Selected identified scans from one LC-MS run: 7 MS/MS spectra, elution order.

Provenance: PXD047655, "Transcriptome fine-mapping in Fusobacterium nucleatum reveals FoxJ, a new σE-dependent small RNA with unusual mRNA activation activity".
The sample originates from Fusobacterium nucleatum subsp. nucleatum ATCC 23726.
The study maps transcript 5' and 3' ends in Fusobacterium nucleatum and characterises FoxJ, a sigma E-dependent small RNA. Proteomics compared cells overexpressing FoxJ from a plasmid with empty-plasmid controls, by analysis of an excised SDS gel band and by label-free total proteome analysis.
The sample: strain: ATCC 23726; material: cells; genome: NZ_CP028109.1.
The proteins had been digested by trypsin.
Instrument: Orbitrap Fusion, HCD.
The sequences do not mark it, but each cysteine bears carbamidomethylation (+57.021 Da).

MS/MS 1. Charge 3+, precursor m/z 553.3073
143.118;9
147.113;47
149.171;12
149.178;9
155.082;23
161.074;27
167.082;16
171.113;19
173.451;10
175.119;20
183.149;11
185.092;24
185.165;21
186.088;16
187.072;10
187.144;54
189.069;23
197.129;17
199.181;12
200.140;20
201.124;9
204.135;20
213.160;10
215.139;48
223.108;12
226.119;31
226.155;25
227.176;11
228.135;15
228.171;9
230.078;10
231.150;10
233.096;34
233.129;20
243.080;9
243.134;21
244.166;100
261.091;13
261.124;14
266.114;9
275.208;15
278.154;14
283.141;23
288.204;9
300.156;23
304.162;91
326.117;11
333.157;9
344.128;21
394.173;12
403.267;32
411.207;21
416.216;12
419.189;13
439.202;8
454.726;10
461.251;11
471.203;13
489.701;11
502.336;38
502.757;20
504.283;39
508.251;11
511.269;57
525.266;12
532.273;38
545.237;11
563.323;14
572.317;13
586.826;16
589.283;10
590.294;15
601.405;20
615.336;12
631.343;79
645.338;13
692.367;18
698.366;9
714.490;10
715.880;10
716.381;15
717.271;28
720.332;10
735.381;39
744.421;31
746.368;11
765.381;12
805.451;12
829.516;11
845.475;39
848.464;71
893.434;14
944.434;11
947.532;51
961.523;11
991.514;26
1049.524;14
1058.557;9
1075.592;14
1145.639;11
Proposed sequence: KVPGMGGAMDLVVGAKK
Assignment confidence: very likely, 90%
Alternative assignments: none
Chemical formula: C72H128N20O20S2
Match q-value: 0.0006
Taxon: Fusobacterium nucleatum
Order not shown by the fragments: K1-V2, P3-M5, G6-A8, G14-A15
Interpreted peaks:
147.113,y1
228.171,b2
275.208,y2
403.267,y4
502.336,y5
601.405,y6
692.367,b15^2+
698.366,b8
714.490,y7
715.880,y15^2+
716.381,y15^2+ isotope
829.516,y8
944.434,b10
1145.639,y12
Likely interfering peptide: IGEIEATIMK, charge 2, m/z 552.80; its peaks: b2 171.113, y2 278.154, b3 300.156, y5 563.323, y7 805.451, y9 991.514

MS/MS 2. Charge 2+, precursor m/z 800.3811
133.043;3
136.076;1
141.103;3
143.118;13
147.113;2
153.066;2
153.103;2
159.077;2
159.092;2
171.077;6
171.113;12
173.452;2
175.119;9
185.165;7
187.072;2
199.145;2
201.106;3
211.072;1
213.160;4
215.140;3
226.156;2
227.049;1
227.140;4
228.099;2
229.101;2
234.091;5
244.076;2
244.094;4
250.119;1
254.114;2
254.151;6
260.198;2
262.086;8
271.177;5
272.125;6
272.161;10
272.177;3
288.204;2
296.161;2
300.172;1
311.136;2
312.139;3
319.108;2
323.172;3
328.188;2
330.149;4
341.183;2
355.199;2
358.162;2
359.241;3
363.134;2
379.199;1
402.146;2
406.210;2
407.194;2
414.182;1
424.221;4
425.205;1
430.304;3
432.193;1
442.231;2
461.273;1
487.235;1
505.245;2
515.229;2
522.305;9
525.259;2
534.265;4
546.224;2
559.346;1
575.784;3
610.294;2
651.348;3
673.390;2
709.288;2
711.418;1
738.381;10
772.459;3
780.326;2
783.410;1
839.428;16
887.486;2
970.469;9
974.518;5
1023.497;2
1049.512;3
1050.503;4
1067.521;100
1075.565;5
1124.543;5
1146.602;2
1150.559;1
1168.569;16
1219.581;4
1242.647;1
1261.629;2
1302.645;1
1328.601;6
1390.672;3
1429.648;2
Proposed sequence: GLTCTPMTSEYAIR
Assignment confidence: near certain, 98%
Alternative assignments: none
Chemical formula: C67H110N18O23S2
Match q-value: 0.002
Taxon: Fusobacterium nucleatum
Order not shown by the fragments: G1-L2
Interpreted peaks:
133.043,imm C(cam)
136.076,imm Y
143.118,a2
153.103,b2-18
171.113,b2
175.119,y1
201.106,internal-PM-28
215.140,internal-LT
229.101,internal-PM
234.091,internal-TC-28
244.076,internal-TC-18
254.151,b3-18
262.086,internal-TC
271.177,y2-17
272.161,b3
288.204,y2
312.139,internal-TPM-18
330.149,internal-TPM
359.241,y3
363.134,internal-TCT
414.182,b4-18
432.193,b4
515.229,b5-18
522.305,y4
525.259,y9-18^2+
534.265,y9^2+
546.224,internal-PMTSE
575.784,y10-18^2+
651.348,y5
709.288,internal-PMTSEY
738.381,y6
839.428,y7
970.469,y8
1049.512,y9-18
1050.503,y9-17
1067.521,y9
1150.559,y10-18
1168.569,y10
1328.601,y11
1429.648,y12

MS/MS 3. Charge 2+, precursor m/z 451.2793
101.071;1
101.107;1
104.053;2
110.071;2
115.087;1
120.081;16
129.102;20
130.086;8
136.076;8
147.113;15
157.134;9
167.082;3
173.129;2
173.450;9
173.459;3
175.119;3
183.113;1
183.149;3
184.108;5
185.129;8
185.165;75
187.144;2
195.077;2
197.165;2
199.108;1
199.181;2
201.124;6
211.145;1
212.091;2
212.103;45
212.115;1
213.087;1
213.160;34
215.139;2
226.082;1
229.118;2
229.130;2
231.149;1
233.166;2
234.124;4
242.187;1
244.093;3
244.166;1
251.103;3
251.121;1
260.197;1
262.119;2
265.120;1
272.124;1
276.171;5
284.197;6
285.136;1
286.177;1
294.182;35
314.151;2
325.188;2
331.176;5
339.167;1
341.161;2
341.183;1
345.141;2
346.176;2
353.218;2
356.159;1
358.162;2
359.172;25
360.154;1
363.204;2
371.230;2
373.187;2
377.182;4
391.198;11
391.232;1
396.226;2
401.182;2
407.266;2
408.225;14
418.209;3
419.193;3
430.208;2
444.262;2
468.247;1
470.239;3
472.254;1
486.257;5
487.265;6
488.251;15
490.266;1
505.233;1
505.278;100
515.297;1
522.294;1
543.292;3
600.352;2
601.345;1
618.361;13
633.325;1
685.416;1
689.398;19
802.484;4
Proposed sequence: VLALPNFK
Assignment confidence: near certain, 99%
Alternative assignments: none
Chemical formula: C44H72N10O10
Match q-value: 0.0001
Taxon: Fusobacterium nucleatum
Order not shown by the fragments: none
Interpreted peaks:
101.107,imm K
120.081,imm F
129.102,y1-18
130.086,y1-17
147.113,y1
157.134,internal-LA-28
183.149,internal-LP-28
184.108,internal-PN-28
185.129,internal-LA
185.165,a2
211.145,internal-LP
212.103,internal-PN
213.160,b2
234.124,internal-NF-28
262.119,internal-NF
276.171,y2-18
284.197,b3
294.182,y2
325.188,internal-LPN
359.172,internal-PNF
391.198,y3-17
396.226,internal-ALPN
408.225,y3
472.254,internal-LPNF
487.265,y4-18
488.251,y4-17
505.278,y4
618.361,y5
689.398,y6
802.484,y7

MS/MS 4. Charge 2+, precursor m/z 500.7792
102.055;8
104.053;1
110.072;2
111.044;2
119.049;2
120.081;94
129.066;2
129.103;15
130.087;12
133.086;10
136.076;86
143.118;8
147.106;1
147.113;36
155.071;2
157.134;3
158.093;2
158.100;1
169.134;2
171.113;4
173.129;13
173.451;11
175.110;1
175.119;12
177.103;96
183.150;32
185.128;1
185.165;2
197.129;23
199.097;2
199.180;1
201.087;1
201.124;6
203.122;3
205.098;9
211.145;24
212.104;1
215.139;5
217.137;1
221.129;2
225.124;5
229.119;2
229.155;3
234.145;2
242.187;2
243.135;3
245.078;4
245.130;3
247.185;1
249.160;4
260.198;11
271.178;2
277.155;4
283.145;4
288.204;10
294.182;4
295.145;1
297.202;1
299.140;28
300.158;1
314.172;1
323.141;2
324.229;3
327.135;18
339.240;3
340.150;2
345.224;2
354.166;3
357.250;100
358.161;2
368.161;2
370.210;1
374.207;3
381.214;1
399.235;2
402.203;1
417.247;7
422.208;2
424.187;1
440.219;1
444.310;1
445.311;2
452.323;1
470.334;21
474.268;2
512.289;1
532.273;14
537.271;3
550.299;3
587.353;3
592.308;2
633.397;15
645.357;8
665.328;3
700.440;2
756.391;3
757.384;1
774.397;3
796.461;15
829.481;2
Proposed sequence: GFYYLPIK
Assignment confidence: near certain, 99%
Alternative assignments: none
Chemical formula: C52H73N9O11
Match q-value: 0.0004
Taxon: Fusobacterium nucleatum
Order not shown by the fragments: G1-F2
Interpreted peaks:
120.081,imm F
129.103,y1-18
130.087,y1-17
136.076,imm Y
147.113,y1
177.103,a2
183.150,internal-LP-28
205.098,b2
211.145,internal-LP
242.187,y2-18
249.160,internal-YL-28
260.198,y2
277.155,internal-YL
299.140,internal-YY-28
324.229,internal-LPI
327.135,internal-YY
339.240,y3-18
357.250,y3
368.161,b3
374.207,internal-YLP
440.219,internal-YYL
452.323,y4-18
470.334,y4
537.271,internal-YYLP
633.397,y5
796.461,y6

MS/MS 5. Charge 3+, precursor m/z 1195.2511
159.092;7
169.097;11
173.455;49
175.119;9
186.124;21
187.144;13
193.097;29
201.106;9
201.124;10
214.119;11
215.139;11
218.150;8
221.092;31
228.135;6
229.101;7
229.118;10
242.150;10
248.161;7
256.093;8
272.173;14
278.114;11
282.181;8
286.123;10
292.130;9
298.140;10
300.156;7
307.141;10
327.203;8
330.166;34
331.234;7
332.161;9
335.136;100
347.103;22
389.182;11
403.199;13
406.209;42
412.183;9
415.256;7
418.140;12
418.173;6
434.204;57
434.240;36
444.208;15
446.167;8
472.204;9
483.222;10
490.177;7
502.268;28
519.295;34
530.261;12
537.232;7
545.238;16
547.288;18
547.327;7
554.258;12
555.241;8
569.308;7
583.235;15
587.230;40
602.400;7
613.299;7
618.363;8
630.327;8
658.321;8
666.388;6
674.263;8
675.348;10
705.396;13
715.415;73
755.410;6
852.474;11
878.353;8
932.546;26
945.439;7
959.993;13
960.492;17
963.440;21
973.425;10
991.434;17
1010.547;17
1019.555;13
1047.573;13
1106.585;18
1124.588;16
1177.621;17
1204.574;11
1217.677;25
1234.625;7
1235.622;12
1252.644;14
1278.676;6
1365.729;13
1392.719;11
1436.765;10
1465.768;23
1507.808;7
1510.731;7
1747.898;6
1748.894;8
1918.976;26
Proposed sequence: GYNVLQPMGWDSFGLPAENAAIQNGTHPAIWTK
Assignment confidence: near certain, 99%
Alternative assignments: none
Chemical formula: C163H239N43O47S
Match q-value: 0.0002
Taxon: Fusobacterium nucleatum
Order not shown by the fragments: G1-Y2, P7-L15, P16-N19, G25-T26, T32-K33
Interpreted peaks:
159.092,imm W
193.097,a2
221.092,b2
248.161,y2
282.181,internal-LPA
286.123,internal-PMG
292.130,internal-SFG
298.140,internal-PAE
307.141,a3
327.203,internal-NVL
335.136,b3
406.209,a4
412.183,internal-PAEN
434.204,b4
434.240,y3
446.167,internal-GWDS
472.204,internal-PMGW
483.222,internal-PAENA
490.177,internal-MGWD
519.295,a5
530.261,b5-17
547.288,b5
547.327,y4
554.258,internal-PAENAA
569.308,internal-PAIWT
587.230,internal-PMGWD
618.363,y5
658.321,b6-17
674.263,internal-PMGWDS
675.348,b6
715.415,y6
852.474,y7
959.993,y18^2+
960.492,y18^2+ isotope
1010.547,y9
1106.585,y10-18
1124.588,y10
1234.625,y11-18
1235.622,y11-17
1252.644,y11
1365.729,y12
1436.765,y13
1507.808,y14
1918.976,y18

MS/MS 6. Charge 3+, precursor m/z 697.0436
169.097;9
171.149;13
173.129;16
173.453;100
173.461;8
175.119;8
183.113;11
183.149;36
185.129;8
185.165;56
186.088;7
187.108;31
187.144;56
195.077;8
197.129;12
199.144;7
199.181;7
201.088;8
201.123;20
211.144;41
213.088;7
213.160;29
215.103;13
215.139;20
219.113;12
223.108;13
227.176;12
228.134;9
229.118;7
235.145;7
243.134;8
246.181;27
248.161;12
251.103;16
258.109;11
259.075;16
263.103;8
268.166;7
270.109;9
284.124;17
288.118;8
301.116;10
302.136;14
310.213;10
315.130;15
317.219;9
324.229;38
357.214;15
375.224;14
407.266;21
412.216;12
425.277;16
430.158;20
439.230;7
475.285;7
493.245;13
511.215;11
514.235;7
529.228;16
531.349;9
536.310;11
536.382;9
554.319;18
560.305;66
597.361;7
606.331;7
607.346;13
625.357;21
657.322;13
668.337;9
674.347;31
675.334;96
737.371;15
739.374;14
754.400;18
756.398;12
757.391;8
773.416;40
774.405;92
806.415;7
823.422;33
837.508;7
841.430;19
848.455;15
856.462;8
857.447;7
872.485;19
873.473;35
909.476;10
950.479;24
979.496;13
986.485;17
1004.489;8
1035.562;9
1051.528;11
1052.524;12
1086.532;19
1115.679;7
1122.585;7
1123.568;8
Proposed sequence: VLPLLTEAESYVVNGQEVK at M+1
Assignment confidence: very likely, 90%
Alternative assignments: none
Chemical formula: C94H154N22O31
Order not shown by the fragments: V1-L2, T6-A8, S10-Y11, G15-Q16, V18-K19
Interpreted peaks:
185.165,a2
213.160,b2
246.181,y2
270.109,internal-AES-18
284.124,internal-TEA-18
288.118,internal-AES
302.136,internal-TEA
310.213,b3
315.130,internal-GQE
324.229,internal-LPL
357.214,y3-18
375.224,y3
425.277,internal-PLLT
536.382,b5
554.319,internal-PLLTE
560.305,y5
625.357,internal-PLLTEA
657.322,y6-17
674.347,y6
773.416,y7
837.508,b8
872.485,y8
1122.585,y10

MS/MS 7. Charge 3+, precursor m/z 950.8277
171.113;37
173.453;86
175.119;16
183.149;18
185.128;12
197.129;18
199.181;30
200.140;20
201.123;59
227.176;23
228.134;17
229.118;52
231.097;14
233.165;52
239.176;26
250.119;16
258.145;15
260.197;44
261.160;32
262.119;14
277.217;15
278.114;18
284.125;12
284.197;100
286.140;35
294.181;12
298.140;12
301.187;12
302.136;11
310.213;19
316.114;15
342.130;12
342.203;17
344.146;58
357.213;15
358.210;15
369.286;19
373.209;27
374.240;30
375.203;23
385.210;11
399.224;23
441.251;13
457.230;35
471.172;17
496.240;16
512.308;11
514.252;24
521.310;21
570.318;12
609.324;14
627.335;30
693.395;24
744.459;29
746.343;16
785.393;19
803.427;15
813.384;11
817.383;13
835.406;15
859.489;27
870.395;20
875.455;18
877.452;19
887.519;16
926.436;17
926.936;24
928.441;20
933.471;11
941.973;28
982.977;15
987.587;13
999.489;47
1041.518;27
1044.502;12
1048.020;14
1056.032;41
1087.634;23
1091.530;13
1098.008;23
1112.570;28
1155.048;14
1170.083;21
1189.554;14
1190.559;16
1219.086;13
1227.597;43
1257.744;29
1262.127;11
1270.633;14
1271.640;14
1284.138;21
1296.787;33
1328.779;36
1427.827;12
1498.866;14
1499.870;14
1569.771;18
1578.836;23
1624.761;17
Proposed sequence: IGLIDDIIDEALGGAHRGPEDTAFNLK
Assignment confidence: near certain, 99%
Alternative assignments: none
Chemical formula: C125H200N34O42
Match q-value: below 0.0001
Taxon: Fusobacterium nucleatum
Order not shown by the fragments: I1-G2, A11-L12, G13-R17, G18-D21, T22-A23, L26-K27
Interpreted peaks:
171.113,b2
228.134,internal-LGG
260.197,y2
261.160,y4^2+
284.125,internal-GPE
284.197,b3
316.114,internal-DEA
342.130,internal-PED
342.203,internal-LID
344.146,internal-IDD
357.213,y3-17
374.240,y3
375.203,internal-FNL
399.224,internal-GLID
457.230,internal-LIDD
512.308,b5
521.310,y4
609.324,b6-18
627.335,b6
693.395,y6
785.393,y15^2+
877.452,y17^2+
941.973,y18^2+
999.489,y19^2+
1056.032,y20^2+
1091.530,y10
1112.570,y21^2+
1170.083,y22^2+
1219.086,y23-17^2+
1227.597,y23^2+
1284.138,y24^2+
1569.771,y15